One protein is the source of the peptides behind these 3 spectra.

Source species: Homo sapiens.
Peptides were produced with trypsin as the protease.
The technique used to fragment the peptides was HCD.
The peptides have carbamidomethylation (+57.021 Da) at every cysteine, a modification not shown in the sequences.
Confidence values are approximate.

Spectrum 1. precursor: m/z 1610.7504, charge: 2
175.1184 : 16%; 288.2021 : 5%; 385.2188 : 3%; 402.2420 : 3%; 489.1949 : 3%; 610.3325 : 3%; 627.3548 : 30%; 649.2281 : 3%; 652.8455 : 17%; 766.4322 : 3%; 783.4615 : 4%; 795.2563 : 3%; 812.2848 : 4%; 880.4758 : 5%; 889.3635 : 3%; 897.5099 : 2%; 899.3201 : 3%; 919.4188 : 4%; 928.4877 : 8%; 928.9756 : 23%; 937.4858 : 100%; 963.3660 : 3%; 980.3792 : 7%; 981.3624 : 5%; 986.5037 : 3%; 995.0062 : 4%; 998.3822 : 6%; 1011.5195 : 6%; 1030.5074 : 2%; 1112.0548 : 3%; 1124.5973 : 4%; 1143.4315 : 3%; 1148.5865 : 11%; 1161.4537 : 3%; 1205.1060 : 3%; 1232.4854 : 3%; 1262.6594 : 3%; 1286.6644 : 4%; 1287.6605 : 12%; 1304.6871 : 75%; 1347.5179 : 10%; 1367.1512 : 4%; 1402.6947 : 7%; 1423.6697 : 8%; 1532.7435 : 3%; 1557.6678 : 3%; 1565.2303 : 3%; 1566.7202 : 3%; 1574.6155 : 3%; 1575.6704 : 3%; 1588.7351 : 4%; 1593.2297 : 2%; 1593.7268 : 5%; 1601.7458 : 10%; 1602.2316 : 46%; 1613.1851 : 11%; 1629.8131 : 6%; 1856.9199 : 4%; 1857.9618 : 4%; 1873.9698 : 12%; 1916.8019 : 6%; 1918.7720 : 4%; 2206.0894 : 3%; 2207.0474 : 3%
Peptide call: ASSENCYSVYADQVNIDYLMNRPQNLR
Conf.: 99%
Peak annotations:
175.1184  y1
288.2021  y2
385.2188  y3-17
402.2420  y3
489.1949  b5
610.3325  y5-17
627.3548  y5
649.2281  b6
766.4322  y6-17
783.4615  y6
795.2563  b7-17
812.2848  b7
880.4758  y7-17
897.5099  y7
899.3201  b8
928.4877  y15-18^2
928.9756  y15-17^2
937.4858  y15^2
980.3792  b9-18
981.3624  b9-17
986.5037  y16-17^2
995.0062  y16^2
998.3822  b9
1011.5195  y8-17
1030.5074  y17^2
1112.0548  y18^2
1124.5973  y9-17
1143.4315  b10-18
1161.4537  b10
1205.1060  y20^2
1232.4854  b11
1287.6605  y10-17
1304.6871  y10
1347.5179  b12
1402.6947  y11-17
1423.6697  y23^2
1566.7202  y26-17^2
1574.6155  b14
1601.7458  precursor-18^2
1602.2316  precursor-17^2
1629.8131  y13-17
1856.9199  y15-17
1873.9698  y15
1916.8019  b17
2206.0894  y18-17

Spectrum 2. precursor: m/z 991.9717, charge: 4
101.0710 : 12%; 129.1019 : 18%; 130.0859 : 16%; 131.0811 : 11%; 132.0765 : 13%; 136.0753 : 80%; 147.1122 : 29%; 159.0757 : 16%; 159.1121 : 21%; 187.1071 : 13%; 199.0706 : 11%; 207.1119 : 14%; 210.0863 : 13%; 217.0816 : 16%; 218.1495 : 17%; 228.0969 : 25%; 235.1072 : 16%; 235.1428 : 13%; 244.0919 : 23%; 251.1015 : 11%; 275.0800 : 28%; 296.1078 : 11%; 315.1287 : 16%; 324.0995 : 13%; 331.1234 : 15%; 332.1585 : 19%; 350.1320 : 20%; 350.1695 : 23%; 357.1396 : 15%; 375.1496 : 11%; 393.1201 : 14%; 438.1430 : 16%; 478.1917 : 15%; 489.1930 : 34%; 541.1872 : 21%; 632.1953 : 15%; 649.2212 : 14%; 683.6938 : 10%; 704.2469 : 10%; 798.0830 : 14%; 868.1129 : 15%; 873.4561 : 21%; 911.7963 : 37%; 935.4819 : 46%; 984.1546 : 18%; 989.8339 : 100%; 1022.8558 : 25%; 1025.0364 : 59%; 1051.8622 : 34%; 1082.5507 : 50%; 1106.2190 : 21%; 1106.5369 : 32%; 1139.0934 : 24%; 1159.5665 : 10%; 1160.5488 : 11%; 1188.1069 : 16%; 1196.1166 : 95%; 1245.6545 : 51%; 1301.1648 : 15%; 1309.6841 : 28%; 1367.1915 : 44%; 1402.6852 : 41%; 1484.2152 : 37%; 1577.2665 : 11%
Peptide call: ASSENCYSVYADQVNIDYLMNRPQNLRLEMTAAK
Conf.: 99%
Peak annotations:
101.0710  Q immonium
129.1019  y1-18
130.0859  y1-17
131.0811  a2
136.0753  Y immonium
147.1122  y1
159.0757  b2
187.1071  y4-17^2
199.0706  internal SE-18
207.1119  internal YA-28
217.0816  internal SE
218.1495  y2
228.0969  b3-18
235.1072  internal YA
244.0919  internal EN
251.1015  internal YS
275.0800  internal NC
296.1078  internal CY-28
315.1287  internal ADQ
324.0995  internal CY
331.1234  internal SEN
332.1585  internal YSV-18
350.1320  internal YAD
350.1695  internal YSV
357.1396  b4-18
375.1496  b4
438.1430  internal NCY
478.1917  internal YADQ
489.1930  b5
632.1953  b6-17
649.2212  b6
683.6938  y17^3
873.4561  y22^3
911.7963  y23^3
935.4819  y24^3
989.8339  y25^3
1022.8558  y26^3
1025.0364  y17^2
1051.8622  y27^3
1082.5507  y18^2
1106.2190  y28^3
1139.0934  y19^2
1159.5665  y29^3
1196.1166  y20^2
1245.6545  y21^2
1301.1648  y22-17^2
1309.6841  y22^2
1367.1915  y23^2

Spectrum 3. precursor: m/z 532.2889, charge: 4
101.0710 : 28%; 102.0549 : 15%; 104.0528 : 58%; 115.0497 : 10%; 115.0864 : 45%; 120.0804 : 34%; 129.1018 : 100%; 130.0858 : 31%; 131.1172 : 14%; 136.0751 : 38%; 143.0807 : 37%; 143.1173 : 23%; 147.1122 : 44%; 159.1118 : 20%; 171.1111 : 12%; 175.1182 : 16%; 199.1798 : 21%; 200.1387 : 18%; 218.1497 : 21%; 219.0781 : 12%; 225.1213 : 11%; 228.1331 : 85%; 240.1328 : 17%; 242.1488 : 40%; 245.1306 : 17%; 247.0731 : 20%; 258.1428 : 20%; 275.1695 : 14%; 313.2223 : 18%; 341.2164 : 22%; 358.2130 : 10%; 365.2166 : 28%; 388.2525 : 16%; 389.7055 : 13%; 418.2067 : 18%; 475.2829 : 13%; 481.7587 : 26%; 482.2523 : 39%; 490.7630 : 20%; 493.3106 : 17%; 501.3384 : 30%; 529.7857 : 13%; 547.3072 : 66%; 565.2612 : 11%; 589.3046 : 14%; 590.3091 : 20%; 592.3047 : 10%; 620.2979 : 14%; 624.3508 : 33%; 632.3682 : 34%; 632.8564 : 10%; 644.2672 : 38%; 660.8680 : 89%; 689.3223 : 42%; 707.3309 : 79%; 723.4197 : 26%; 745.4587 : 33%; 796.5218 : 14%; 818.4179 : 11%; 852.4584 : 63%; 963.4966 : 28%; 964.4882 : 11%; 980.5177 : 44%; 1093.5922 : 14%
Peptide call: AAEKGYSVGGLLQEVMKFAK
Conf.: 99%
Peak annotations:
101.0710  Q immonium
102.0549  E immonium
104.0528  M immonium
115.0497  internal GG
115.0864  a2
120.0804  F immonium
129.1018  y1-18
130.0858  y1-17
136.0751  Y immonium
143.0807  b2
143.1173  internal GL-28
147.1122  y1
171.1111  internal GL
200.1387  y2-18
218.1497  y2
228.1331  internal GGL
240.1328  internal EK-18
242.1488  internal LQ
258.1428  internal EK
341.2164  internal GGLL
365.2166  y3
481.7587  y8-18^2
482.2523  y8-17^2
490.7630  y8^2
493.3106  y4
547.3072  y9^2
592.3047  a6
620.2979  b6
624.3508  y5
660.8680  y12^2
689.3223  b7-18
707.3309  b7
723.4197  y6
852.4584  y7
963.4966  y8-17
980.5177  y8
1093.5922  y9

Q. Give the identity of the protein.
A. A-kinase anchor protein 4 (AKAP4, Q5JQC9).

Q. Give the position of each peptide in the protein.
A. ASSENCYSVYADQVNIDYLMNRPQNLR (150-176), ASSENCYSVYADQVNIDYLMNRPQNLRLEMTAAK (150-183), AAEKGYSVGGLLQEVMKFAK (811-830).

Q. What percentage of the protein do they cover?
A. Coverage 6% (54/854 residues).